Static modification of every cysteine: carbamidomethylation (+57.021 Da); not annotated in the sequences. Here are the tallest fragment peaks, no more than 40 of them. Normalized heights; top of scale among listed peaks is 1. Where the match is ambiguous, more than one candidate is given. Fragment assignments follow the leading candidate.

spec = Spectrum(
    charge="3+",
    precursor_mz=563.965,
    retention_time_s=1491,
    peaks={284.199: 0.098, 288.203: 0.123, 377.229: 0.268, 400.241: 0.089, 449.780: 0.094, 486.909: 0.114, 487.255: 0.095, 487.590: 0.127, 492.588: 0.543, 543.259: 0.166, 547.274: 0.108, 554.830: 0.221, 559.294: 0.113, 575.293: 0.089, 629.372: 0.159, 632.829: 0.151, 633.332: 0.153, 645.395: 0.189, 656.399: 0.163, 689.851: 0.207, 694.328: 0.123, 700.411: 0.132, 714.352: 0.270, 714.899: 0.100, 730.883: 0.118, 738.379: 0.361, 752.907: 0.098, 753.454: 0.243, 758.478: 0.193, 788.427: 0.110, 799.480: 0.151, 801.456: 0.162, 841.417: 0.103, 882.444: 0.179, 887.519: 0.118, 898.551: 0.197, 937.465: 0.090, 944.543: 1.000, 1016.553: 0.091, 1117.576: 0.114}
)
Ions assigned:
  288.203 y2
  1117.576 y9
  559.294 y9²⁺
  632.829 y10²⁺
  689.851 y11²⁺
  738.379 y12²⁺
  492.588 y12³⁺
  284.199 a3
  633.332 y10²⁺+i
Peptide call: TLPNFTEDNIKELR
Probability: 90%
Modifications: none | Chemical formula: C74H120N20O25 | Monoisotopic mass: 1688.8733 Da | Share of listed intensity explained: 26% | Source protein: PrkA protein (prkA, Q1D060) | Location: 434-447 | Species: Myxococcus xanthus | Observed mass: 1688.873 Da

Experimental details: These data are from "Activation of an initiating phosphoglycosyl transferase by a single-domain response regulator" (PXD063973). The sample was prepared from Myxococcus xanthus DK 1622. Recorded for this sample: strain: DK1622 background; material: cells. The digestion used trypsin. Instrument used: Orbitrap Exploris 480. Fragmentation used: HCD.